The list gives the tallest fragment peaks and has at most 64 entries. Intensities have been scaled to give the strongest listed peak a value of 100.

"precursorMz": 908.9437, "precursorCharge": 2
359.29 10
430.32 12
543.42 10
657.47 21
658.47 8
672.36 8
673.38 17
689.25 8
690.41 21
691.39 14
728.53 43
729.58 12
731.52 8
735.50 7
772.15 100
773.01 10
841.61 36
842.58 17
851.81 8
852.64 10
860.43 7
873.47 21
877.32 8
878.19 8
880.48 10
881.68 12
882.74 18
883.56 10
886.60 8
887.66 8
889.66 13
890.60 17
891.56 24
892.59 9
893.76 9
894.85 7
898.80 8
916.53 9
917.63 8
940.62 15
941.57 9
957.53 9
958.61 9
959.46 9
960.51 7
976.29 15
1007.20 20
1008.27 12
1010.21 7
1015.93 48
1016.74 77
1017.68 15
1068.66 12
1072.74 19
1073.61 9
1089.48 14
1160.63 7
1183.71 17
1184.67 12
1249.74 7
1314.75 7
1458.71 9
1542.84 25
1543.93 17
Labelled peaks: 359.29 y3; 430.32 y4; 543.42 y5; 657.47 y6; 728.53 y7; 841.61 y8; 940.62 y9; 1068.66 y10; 1183.71 y11; 1314.75 y12; 1542.84 y14; 772.15 y14^2; 877.32 b7; 976.29 b8; 1089.48 b9; 1160.63 b10; 1458.71 b13; 860.43 b7-17; 959.46 b8-17; 658.47 y6 13C; 729.58 y7 13C; 842.58 y8 13C; 941.57 y9 13C; 1184.67 y11 13C; 1543.93 y14 13C
Leading candidate: NC[Carbamidomethyl]PMMDQVIANIAALR (99%)
Calculated monoisotopic mass: 1815.8794 Da; Intensity explained: 45%; Bonds covered: 11 of 15; Residues whose order the peaks leave open: N1-C2, P3-M4, A14-R16

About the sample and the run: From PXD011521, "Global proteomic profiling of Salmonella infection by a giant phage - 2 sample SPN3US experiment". The protease here was trypsin. The data come from LTQ Orbitrap Velos. MS2 resolution: low (0.5 m/z tolerance).